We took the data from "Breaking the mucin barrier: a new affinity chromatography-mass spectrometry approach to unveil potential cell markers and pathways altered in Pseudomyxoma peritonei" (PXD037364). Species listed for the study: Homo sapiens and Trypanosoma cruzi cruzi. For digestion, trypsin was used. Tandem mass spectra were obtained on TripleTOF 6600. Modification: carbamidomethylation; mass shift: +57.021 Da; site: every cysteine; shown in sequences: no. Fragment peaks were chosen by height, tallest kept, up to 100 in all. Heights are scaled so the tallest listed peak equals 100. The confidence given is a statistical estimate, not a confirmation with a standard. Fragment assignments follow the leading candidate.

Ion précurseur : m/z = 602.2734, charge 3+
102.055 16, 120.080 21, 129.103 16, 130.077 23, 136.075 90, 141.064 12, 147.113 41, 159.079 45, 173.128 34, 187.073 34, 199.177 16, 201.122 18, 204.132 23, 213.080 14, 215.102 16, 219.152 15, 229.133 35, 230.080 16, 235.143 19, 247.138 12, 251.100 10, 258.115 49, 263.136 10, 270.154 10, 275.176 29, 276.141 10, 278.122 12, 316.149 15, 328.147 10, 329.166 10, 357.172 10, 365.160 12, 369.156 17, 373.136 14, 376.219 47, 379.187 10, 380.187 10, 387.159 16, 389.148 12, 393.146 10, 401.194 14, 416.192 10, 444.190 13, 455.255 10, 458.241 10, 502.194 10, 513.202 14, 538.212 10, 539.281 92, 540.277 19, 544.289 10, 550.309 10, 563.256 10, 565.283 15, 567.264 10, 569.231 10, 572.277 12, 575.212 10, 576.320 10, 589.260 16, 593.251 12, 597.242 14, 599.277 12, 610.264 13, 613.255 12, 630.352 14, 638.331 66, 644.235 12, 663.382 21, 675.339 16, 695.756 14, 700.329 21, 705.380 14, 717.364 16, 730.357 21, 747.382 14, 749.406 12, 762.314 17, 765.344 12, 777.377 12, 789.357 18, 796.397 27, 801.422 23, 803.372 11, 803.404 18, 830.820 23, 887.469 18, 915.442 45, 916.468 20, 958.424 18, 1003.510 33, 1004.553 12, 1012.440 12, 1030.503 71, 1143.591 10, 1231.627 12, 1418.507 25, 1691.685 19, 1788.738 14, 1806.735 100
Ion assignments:
mz,ion
102.055,imm E
129.103,y1-H2O
136.075,imm Y
147.113,y1
159.079,a2
187.073,b2
204.132,y2
230.080,internal-DGG
275.176,y3
316.149,internal-SLD
373.136,b4
376.219,y4
389.148,internal-ADAM
458.241,y9 2+
539.281,y5
572.277,y11 2+
575.212,b6
644.235,b7-H2O
765.344,y15-H2O 2+
801.422,y7
915.442,y9
1030.503,y10
1143.591,y11
Putative peptide: GEADAMSLDGGYVYTAGK [very high]
Modified residues: none | Molecular formula: C77H117N19O29S | Calculated monoisotopic mass: 1803.7985 Da | Explained intensity: 34% | Cleavages seen: 12 of 17 | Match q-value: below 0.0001 | From protein: Lactotransferrin (LTF, P02788) | Residues: 406-423 | Protein's organism: Homo sapiens | Neutral mass: 1803.798 Da | Order taken from the database: G1-E2, A3-D4, A5-M6, Y12-V13